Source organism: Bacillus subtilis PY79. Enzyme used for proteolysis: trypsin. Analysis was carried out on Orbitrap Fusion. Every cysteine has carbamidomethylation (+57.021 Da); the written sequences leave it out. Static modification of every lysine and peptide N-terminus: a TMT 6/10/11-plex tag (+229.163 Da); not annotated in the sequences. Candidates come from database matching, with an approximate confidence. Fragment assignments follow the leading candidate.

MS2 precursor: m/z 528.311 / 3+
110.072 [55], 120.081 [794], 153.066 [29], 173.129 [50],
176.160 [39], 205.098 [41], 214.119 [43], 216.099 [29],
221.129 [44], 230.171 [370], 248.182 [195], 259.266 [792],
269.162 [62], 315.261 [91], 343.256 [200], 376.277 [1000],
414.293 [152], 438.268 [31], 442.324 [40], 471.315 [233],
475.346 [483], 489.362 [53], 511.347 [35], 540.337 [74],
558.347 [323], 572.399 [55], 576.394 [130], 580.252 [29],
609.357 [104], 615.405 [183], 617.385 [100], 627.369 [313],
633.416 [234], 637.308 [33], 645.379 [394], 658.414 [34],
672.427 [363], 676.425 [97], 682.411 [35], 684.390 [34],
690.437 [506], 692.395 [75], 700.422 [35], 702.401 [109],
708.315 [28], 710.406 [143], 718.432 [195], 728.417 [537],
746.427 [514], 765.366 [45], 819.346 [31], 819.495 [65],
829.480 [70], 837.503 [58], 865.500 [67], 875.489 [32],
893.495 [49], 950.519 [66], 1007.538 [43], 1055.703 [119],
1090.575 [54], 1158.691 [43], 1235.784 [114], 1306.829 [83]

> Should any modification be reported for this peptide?
No reportable modification.

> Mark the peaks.
376.28 -> y1, 475.35 -> y2, 576.39 -> y3, 633.42 -> y4, 690.44 -> y5, 837.50 -> y6, 343.26 -> b1, 414.29 -> b2, 471.32 -> b3, 558.35 -> b4, 645.38 -> b5, 746.43 -> b6, 893.50 -> b7, 950.52 -> b8, 1007.54 -> b9, 615.41 -> y4-H2O, 672.43 -> y5-H2O, 819.50 -> y6-H2O, 540.34 -> b4-H2O, 627.37 -> b5-H2O, 728.42 -> b6-H2O, 875.49 -> b7-H2O, 1090.58 -> b10-H2O, 315.26 -> a1, 617.39 -> a5, 718.43 -> a6, 865.50 -> a7, 205.10 -> internal FG, 216.10 -> internal AGS, 120.08 -> imm F, 230.17 -> cleaved tag

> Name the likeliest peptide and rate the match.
{"IAGSSTFGGTVK": 0.99}

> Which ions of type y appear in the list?
y1, y2, y3, y4, y5 and y6.

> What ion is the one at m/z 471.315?
The annotation at m/z 471.315 is b3, which stands for the first 3 residues (IAG), charge 1+.

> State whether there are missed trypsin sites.
Zero missed sites.

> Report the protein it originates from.
Uncharacterized protein YhbE (yhbE, P39132), residues 93 to 104.